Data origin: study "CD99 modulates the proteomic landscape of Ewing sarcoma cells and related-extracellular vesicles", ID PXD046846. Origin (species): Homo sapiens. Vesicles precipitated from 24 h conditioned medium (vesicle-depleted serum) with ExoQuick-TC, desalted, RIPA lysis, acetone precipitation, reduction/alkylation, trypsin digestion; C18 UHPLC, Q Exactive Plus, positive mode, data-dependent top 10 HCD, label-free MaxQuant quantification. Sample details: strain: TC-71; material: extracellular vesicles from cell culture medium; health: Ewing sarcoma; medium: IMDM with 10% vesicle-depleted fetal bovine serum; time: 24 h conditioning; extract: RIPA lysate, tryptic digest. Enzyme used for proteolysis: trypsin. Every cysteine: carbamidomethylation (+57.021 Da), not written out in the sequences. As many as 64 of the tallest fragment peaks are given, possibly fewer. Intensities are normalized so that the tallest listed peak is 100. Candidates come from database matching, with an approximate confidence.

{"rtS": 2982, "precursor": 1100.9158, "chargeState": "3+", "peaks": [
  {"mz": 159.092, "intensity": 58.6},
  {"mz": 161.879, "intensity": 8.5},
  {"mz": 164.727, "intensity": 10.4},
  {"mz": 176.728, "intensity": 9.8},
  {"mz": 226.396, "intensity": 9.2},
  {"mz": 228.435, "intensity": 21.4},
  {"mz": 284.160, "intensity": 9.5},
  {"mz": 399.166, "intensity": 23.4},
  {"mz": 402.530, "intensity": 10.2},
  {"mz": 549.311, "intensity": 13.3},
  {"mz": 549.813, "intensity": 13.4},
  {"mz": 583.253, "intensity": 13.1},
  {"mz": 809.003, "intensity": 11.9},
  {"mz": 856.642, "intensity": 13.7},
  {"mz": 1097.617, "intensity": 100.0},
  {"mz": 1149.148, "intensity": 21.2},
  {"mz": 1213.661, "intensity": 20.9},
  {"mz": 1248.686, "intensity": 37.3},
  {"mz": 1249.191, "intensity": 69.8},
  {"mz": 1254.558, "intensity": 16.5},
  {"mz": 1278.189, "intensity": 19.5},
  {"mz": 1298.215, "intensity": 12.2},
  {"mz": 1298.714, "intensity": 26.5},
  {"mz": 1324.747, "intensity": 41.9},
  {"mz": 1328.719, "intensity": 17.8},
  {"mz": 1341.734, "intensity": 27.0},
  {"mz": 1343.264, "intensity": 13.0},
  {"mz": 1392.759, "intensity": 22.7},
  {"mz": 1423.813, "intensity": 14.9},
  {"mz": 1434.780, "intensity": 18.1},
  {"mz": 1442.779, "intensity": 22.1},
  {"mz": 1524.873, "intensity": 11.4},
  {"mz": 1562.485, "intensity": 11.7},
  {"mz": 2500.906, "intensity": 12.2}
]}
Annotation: 1097.617 (y9), 549.311 (y9++), 1324.747 (y11), 1423.813 (y12), 1248.686 (y22++), 1298.215 (y23++), 1341.734 (y24++), 1442.779 (y26++), 1254.558 (b11), 399.166 (b3-H2O), 284.160 (int(PSV)), 159.092 (imm. W), 549.813 (y9++ M+1), 1249.191 (y22++ M+1), 1298.714 (y23++ M+1)
Top hit: ETWTTSVAEVQPSVLQVVNLPLVERPVCK with a sodium ion in place of a proton (+21.982 Da) (unlocalised) - low, 40%
Neutral mass: 3299.726 Da